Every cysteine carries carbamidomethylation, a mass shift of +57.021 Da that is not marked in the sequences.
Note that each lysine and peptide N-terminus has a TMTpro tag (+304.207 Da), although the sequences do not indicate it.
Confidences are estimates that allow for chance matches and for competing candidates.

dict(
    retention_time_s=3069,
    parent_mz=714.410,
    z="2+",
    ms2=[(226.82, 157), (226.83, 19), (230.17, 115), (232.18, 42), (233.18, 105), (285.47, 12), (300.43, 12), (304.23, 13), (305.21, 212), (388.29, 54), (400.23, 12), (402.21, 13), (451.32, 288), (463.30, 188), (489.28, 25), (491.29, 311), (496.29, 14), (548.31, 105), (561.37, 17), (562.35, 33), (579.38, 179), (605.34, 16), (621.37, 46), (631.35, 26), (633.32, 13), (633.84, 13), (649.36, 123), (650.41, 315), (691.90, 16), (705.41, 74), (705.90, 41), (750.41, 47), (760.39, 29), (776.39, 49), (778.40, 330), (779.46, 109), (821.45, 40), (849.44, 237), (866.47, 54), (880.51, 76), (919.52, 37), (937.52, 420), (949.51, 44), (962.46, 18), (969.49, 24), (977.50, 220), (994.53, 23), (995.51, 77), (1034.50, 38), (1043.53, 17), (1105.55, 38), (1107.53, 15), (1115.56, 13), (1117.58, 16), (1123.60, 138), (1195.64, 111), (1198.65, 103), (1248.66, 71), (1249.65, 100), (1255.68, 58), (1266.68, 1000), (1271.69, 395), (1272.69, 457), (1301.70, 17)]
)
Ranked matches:
#1 WGTEAQK, probability 99%
PTMs: only the fixed ones; Formula: C52[13C]14H104N12[15N]4O18; Calculated mass: 1426.8066 Da; Cleavages seen: 6 of 6; Order taken from the database: none
Assignments: cleaved tag 305.21, y1 451.32, a1 463.30, b1 491.29, b2 548.31, y2-H2O 561.37, y2-NH3 562.35, y2 579.38, a3 621.37, b3-H2O 631.35, b3 649.36, y3 650.41, p-H2O 2+ 705.41, p-NH3 2+ 705.90, a4 750.41, b4-H2O 760.39, b4 778.40, y4 779.46, a5 821.45, b5 849.44, y5 880.51, y6-H2O 919.52, y6 937.52, a6 949.51, b6 977.50

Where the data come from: Sample species: Bdellovibrio bacteriovorus HD100. Conditions of this sample: strain: HD100 and K-12 MG1655; material: cell pellet; genotype: wild type; medium: Ca/HEPES buffer. The proteins were cleaved with trypsin. Recorded on Orbitrap Fusion Lumos.